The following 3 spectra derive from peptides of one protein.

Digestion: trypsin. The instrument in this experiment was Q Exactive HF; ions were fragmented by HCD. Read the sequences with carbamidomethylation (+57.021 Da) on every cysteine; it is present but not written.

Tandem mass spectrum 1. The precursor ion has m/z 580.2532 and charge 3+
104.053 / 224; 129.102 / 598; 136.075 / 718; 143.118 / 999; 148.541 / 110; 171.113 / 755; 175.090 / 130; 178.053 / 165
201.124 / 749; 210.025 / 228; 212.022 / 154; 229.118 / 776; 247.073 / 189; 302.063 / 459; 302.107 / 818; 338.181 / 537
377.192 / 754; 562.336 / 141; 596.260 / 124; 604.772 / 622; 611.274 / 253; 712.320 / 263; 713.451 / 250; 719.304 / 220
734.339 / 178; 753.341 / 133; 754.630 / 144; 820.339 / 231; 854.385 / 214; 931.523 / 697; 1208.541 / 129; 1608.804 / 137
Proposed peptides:
- VAMDNPEQTHDYYR - near certain
Ions assigned: 104.053 (immonium M); 136.075 (immonium Y); 143.118 (a2); 171.113 (b2); 247.073 (MD internal); 338.181 (y2); 596.260 (y9-NH3^2+); 604.772 (y9^2+); 719.304 (y11^2+); 753.341 (y5); 820.339 (y13^2+); 854.385 (y6); 1208.541 (y9)

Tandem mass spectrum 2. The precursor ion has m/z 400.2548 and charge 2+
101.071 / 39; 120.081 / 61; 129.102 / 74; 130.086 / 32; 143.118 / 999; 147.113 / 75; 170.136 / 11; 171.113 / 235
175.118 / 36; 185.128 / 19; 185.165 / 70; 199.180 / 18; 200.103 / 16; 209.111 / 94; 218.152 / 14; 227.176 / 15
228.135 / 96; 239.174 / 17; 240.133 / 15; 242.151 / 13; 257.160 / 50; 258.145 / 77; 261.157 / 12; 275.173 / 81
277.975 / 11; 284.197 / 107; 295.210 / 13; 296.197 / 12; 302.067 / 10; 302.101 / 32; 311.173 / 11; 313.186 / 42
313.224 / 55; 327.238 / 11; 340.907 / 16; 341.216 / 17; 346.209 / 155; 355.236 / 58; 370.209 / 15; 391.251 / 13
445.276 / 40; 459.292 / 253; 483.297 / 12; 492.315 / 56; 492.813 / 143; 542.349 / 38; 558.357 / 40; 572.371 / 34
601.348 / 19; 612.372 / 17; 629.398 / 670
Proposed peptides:
- GLGILAQK - near certain
Ions assigned: 101.071 (immonium Q); 129.102 (y1-H2O); 130.086 (y1-NH3); 143.118 (a2); 147.113 (y1); 171.113 (b2); 185.128 (LA internal); 199.180 (IL-CO internal); 200.103 (AQ internal); 227.176 (IL internal); 228.135 (b3); 257.160 (y2-H2O); 258.145 (y2-NH3); 275.173 (y2); 284.197 (LGI internal); 313.186 (LAQ internal); 313.224 (a4); 341.216 (b4); 346.209 (y3); 355.236 (GILA internal); 391.251 (parent-H2O^2+); 459.292 (y4); 572.371 (y5); 612.372 (y6-NH3); 629.398 (y6)

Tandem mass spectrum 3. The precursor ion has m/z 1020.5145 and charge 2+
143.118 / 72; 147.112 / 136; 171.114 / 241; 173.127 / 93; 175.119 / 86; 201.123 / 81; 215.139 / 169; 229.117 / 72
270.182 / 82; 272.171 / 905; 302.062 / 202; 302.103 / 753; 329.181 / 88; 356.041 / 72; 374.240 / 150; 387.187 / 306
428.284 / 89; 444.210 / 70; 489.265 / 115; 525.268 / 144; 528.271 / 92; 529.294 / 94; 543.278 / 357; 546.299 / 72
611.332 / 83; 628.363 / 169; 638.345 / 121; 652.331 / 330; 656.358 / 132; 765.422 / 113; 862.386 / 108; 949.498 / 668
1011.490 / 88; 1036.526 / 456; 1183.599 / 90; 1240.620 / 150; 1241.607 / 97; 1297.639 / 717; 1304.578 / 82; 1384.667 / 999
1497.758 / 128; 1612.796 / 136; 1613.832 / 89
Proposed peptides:
- VGLGTDISGGFSPSLYDNIK - near certain
Ions assigned: 143.118 (GL-CO internal); 147.112 (y1); 171.114 (GL internal); 173.127 (IS-CO internal); 201.123 (IS internal); 229.117 (DI internal); 270.182 (b3); 329.181 (GLGT internal); 374.240 (y3); 387.187 (LGTD internal); 489.265 (y4); 525.268 (b6-H2O); 543.278 (b6); 628.363 (a7); 638.345 (b7-H2O); 652.331 (y5); 656.358 (b7); 765.422 (y6); 949.498 (y8); 1036.526 (y9); 1183.599 (y10); 1240.620 (y11); 1297.639 (y12); 1384.667 (y13); 1497.758 (y14); 1612.796 (y15)

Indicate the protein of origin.
Guanine deaminase (BSQ49_09050, A0A3Q8CA90, Liquorilactobacillus hordei).

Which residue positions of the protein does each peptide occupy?
VAMDNPEQTHDYYR (163-176), GLGILAQK (224-231), VGLGTDISGGFSPSLYDNIK (322-341).

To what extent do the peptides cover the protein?
Sequence coverage: 42/450 residues, 9%.